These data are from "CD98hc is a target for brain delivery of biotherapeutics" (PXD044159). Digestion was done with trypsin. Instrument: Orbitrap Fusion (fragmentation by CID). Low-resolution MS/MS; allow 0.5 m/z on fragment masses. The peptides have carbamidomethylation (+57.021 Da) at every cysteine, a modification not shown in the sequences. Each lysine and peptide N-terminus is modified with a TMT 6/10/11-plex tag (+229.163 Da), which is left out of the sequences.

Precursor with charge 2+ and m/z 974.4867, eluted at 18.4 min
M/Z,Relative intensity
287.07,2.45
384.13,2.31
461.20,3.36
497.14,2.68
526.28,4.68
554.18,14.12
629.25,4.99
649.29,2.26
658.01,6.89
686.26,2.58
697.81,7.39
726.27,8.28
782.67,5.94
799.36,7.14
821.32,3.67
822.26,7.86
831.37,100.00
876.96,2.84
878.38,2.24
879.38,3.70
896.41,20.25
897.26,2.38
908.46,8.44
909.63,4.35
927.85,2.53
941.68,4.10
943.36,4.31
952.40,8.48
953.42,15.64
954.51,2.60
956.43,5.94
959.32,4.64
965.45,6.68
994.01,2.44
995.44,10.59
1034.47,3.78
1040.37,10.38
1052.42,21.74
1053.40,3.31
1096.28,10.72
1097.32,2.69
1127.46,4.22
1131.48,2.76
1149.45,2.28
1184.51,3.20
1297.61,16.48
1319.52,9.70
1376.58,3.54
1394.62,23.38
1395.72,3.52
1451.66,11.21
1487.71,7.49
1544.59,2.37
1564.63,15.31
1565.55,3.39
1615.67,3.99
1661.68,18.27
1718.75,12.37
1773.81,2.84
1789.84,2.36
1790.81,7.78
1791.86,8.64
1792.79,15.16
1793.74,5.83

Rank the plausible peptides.
GPP(+15.99)GPP(+15.99)GSSGPP(+15.99)GPAGATGR
How sure: highly likely

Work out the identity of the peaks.
461.20: y5; 629.25: y7; 686.26: y8; 799.36: y9; 896.41: y10; 953.42: y11; 1040.37: y12; 1127.46: y13; 1184.51: y14; 1297.61: y15; 649.29: y15++; 1394.62: y16; 697.81: y16++; 1451.66: y17; 726.27: y17++; 1564.63: y18; 1661.68: y19; 831.37: y19++; 287.07: b1; 384.13: b2; 497.14: b3; 554.18: b4; 821.32: b7; 908.46: b8; 995.44: b9; 1052.42: b10; 1149.45: b11; 1319.52: b13; 1487.71: b15; 1544.59: b16; 1615.67: b17; 1773.81: b19; 878.38: y10-H2O; 879.38: y10-NH3; 1376.58: y16-H2O; 1034.47: b10-H2O; 1131.48: b11-H2O; 526.28: a4; 965.45: precursor-H2O++; 897.26: y10 isotope; 909.63: b8 isotope; 954.51: y11 isotope; 1053.40: b10 isotope; 1395.72: y16 isotope; 1565.55: y18 isotope